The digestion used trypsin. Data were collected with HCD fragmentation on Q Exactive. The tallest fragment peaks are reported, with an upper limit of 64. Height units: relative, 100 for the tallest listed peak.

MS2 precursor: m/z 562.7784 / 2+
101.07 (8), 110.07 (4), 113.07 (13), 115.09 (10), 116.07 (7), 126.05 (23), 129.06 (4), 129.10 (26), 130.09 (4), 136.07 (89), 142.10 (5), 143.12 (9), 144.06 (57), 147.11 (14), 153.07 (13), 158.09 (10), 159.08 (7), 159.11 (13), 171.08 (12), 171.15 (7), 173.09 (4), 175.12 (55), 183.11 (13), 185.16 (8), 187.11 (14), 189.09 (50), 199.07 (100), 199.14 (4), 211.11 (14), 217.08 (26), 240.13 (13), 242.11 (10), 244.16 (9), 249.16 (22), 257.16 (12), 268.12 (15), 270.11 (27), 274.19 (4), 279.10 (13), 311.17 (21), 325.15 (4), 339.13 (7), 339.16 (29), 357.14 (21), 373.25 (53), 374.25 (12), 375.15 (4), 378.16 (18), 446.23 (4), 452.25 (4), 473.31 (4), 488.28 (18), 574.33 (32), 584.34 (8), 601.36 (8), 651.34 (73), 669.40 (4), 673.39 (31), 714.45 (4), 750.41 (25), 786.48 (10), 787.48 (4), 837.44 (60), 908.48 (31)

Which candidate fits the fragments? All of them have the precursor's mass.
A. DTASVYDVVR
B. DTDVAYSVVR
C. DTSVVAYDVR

Final answer: A, DTASVYDVVR.

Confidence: very strong
Fragment assignments: 199.07 b2-H2O | 136.07 immonium Y | 651.34 y5 | 837.44 y7 | 175.12 y1 | 373.25 y3 | 189.09 a2 | 908.48 y8 | 270.11 b3-H2O | 217.08 b2 | 750.41 y6 | 357.14 b4-H2O | 488.28 y4 | 378.16 internal VYD | 187.11 internal SV | 159.11 internal SV-CO | 279.10 internal YD | 257.16 y2-NH3 | 158.09 y1-NH3 | 159.08 internal AS | 171.15 internal VV-CO | 375.15 b4 | 199.14 internal VV | 173.09 internal TA | 274.19 y2 | 446.23 y8-NH3²⁺